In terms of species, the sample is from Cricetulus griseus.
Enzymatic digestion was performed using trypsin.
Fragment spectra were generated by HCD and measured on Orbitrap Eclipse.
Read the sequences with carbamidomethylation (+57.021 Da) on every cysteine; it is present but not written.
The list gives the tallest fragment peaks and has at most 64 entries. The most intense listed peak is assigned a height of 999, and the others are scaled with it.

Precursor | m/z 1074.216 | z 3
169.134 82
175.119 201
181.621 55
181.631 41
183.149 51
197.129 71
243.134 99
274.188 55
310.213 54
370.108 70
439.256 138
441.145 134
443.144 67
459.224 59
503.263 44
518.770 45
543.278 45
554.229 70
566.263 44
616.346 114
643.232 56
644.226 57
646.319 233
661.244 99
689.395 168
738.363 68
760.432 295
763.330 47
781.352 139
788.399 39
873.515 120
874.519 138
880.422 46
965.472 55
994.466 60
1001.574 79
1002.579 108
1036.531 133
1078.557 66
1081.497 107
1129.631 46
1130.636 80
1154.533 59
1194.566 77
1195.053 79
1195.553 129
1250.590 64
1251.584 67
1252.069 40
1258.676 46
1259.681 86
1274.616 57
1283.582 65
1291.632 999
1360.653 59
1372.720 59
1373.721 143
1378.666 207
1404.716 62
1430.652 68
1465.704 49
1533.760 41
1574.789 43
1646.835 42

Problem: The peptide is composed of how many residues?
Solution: It has 30 residues.

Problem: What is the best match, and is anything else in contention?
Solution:
1. FGGQLLSFDIGDQPVLEIPLSNVSQCTTGK (near certain, 99%)

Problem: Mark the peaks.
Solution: 169.134 PV-CO internal, 197.129 PV internal, 243.134 LE internal, 310.213 PVL internal, 439.256 PVLE internal, 503.263 b5, 566.263 y5, 616.346 b6, 646.319 y12++, 781.352 y7, 880.422 y8, 965.472 b9, 994.466 y9, 1078.557 b10, 1081.497 y10, 1274.616 y12-NH3, 1291.632 y12, 1360.653 b13-H2O, 1378.666 b13, 1404.716 y13, 1533.760 y14, 1574.789 b15, 1646.835 y15
Another precursor seems to contribute: EDSSNQPVFDWIEANLNEQQIASNTLVR, 3+, precursor 1073.19. Ions: 175.119 y1, 274.188 y2, 661.244 b6, 689.395 y6, 760.432 y7, 873.515 y8, 1001.574 y9, 1129.631 y10, 1258.676 y11, 1372.720 y12